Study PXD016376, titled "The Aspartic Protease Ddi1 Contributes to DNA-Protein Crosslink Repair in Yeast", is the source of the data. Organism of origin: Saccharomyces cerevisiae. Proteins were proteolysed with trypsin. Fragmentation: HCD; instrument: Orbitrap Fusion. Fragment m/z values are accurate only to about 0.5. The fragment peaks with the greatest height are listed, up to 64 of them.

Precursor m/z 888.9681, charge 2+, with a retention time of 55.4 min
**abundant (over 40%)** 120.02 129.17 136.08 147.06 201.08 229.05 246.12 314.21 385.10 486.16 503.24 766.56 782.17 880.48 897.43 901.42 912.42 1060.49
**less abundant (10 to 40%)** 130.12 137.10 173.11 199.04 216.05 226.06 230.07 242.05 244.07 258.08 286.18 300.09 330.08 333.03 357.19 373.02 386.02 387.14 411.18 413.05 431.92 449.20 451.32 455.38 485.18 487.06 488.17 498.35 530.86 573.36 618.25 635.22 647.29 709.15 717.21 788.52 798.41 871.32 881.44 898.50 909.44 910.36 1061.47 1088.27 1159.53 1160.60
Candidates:
* RIDLWNVYVDQEVK - 99%
Mods: none; Chemical formula: C81H125N21O24; Calculated monoisotopic mass: 1775.9206 Da; Precursor error: +0.6 ppm; Share of listed intensity explained: 40%; Bonds covered: 9 of 13; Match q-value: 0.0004; Protein match: rRNA biogenesis protein RRP5 (RRP5, Q05022); Location: 1651-1664; Neutral mass: 1775.922 Da; Residues whose order the peaks leave open: R1-D3, W5-N6, Q11-E12
Ions assigned:
147.06	y1
246.12	y2
503.24	y4
618.25	y5
717.21	y6
385.10	b3
498.35	b4
798.41	b6
897.43	b7
449.20	b7++
1060.49	b8
530.86	b8++
1159.53	b9
766.56	b12++
485.18	y4-H2O
242.05	a2
357.19	a3
129.17	a1 or y1-H2O
136.08	immonium Y
898.50	b7 isotope
1061.47	b8 isotope
1160.60	b9 isotope